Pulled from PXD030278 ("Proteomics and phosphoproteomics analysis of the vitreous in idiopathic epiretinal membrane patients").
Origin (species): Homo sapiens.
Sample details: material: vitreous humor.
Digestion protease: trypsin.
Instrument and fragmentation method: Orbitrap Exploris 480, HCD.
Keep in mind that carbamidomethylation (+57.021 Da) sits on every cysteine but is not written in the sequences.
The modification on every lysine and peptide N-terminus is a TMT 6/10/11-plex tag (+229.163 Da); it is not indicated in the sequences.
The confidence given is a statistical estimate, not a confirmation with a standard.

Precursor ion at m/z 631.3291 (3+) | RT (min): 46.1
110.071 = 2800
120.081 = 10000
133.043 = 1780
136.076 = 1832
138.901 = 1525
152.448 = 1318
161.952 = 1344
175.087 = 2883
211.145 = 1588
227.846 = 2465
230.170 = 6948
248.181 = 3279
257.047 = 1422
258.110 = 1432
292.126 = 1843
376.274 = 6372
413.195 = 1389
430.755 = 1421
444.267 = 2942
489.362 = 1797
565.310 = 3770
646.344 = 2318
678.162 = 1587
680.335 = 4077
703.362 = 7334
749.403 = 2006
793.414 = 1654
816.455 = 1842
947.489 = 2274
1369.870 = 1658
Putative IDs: {"DVW[Oxidation]GIEGPIDAAFTR": 0.90}
Molecular formula: C83[13C]4H131N20[15N]O26; Calculated monoisotopic mass: 1890.9679 Da; Mass error: -1.3 ppm; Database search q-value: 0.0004; Protein's organism: Homo sapiens; Measured neutral mass: 1890.965 Da
Ion assignments: 120.081 [Imm-F], 211.145 [int PI], 230.170 [tag ion], 258.110 [int DAA], 444.267 [b2], 565.310 [y5], 646.344 [b3], 680.335 [y6], 703.362 [b4], 793.414 [y7], 816.455 [b5], 947.489 [y9]